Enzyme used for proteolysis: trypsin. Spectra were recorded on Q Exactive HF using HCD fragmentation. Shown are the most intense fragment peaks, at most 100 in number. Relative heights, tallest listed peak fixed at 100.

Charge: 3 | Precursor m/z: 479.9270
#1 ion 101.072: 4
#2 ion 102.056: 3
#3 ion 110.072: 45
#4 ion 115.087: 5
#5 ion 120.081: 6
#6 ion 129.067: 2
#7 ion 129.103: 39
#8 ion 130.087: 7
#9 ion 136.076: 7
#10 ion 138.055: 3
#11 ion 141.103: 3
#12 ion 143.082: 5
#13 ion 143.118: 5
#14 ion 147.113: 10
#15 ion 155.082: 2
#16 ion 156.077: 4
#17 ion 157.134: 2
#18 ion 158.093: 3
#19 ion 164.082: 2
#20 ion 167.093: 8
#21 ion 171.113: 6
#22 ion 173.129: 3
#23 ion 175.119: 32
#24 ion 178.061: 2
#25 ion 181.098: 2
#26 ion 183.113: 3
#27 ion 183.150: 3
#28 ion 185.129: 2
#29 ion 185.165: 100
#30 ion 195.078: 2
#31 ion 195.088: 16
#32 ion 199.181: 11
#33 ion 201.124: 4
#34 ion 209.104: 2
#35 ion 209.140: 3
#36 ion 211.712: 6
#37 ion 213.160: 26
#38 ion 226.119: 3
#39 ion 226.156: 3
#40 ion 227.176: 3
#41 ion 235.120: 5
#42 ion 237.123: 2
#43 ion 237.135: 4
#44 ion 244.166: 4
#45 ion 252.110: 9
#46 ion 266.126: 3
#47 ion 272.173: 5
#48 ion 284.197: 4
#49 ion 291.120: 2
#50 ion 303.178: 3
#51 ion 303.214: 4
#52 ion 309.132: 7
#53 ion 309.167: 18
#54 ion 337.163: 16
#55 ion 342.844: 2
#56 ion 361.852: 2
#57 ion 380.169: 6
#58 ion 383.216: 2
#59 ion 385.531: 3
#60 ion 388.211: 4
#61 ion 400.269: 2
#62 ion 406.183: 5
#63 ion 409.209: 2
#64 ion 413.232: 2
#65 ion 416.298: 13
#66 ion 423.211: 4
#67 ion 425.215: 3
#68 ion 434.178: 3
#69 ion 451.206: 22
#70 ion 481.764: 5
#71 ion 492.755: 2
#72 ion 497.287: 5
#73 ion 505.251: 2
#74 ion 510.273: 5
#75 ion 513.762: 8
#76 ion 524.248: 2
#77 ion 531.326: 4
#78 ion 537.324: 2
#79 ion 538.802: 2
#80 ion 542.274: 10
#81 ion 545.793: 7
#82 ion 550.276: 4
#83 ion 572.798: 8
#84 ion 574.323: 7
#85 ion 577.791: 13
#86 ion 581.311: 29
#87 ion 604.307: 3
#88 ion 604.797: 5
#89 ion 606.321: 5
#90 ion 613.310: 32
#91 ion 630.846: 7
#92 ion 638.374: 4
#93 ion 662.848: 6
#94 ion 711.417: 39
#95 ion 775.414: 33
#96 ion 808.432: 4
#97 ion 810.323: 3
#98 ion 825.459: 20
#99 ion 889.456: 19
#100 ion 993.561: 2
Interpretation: LVAAGHNPM[+15.9949]DIKR
Probability correct: 70%
Not ruled out: LVAAGHNPM[+15.9949]DLKR (prob. 25%)
Precursor neutral mass: 1436.759 Da
Peak labels, assuming the first:
- internal-AG-CO, 101.072
- Imm-H, 110.072
- internal-AA-CO, 115.087
- internal-AG, 129.067
- internal-AA, 143.082
- internal-VA-CO, 143.118
- y1-NH3, 158.093
- internal-GH-CO, 167.093
- internal-VA, 171.113
- y1, 175.119
- a2, 185.165
- internal-GH, 195.088
- b2, 213.160
- internal-HN, 252.110
- internal-AGH, 266.126
- b3, 284.197
- y2, 303.214
- internal-GHN, 309.132
- internal-AAGH, 337.163
- internal-AGHN, 380.169
- y10+++, 385.531
- y6++, 388.211
- internal-GHNP, 406.183
- y11+++, 409.209
- y3, 416.298
- y8-CH4SO++, 481.764
- y8-NH3++, 505.251
- y9-CH4SO++, 510.273
- y8++, 513.762
- y4, 531.326
- y9++, 542.274
- y10-CH4SO++, 545.793
- y10++, 577.791
- y11-CH4SO++, 581.311
- y11-H2O++, 604.307
- y11-NH3++, 604.797
- y11++, 613.310
- y12-CH4SO++, 630.846
- y12++, 662.848
- y6-CH4SO, 711.417
- y6, 775.414
- y7-CH4SO, 825.459
- y7, 889.456